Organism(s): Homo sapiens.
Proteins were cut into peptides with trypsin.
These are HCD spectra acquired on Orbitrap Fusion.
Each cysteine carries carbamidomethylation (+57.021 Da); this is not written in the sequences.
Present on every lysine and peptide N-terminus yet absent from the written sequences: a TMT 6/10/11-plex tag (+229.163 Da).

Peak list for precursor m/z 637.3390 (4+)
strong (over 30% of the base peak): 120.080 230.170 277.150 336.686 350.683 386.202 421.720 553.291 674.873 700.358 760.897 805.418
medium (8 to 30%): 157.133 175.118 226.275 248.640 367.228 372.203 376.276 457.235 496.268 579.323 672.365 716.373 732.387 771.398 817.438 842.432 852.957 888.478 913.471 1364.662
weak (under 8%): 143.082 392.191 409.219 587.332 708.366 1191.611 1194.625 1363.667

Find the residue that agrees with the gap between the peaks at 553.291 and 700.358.
That is a gap of 147.067, so it matches phenylalanine (F) (residue mass 147.068).

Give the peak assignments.
120.080 F immonium, 143.082 AA internal, 175.118 y1, 230.170 cleaved tag, 248.640 b2^2+, 277.150 b3^2+, 350.683 b4^2+, 367.228 b1, 386.202 b5^2+, 392.191 y3-17, 409.219 y3, 421.720 b6^2+, 457.235 b7^2+, 496.268 b2, 553.291 b3, 579.323 y5, 587.332 GDGK internal, 672.365 a4, 674.873 y10^2+, 700.358 b4, 708.366 y6, 732.387 y11^2+, 760.897 y12^2+, 771.398 b5, 805.418 y7, 817.438 y13^2+, 842.432 b6, 852.957 y14^2+, 888.478 y15^2+, 913.471 b7

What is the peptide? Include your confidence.
HEGFAAALGDGKEPEGIFSR (prob. 99%)

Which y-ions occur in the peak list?
y1, y3, y5, y6, y7, y10, y11, y12, y13, y14 and y15.

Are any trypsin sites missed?
1, namely after K12.

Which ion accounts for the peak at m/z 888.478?
That peak, m/z 888.478, is y15^2+: the last 15 residues (AALGDGKEPEGIFSR), charge 2+.

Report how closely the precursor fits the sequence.
The calculated value is m/z 637.3405, and the resulting error is -2.4 ppm.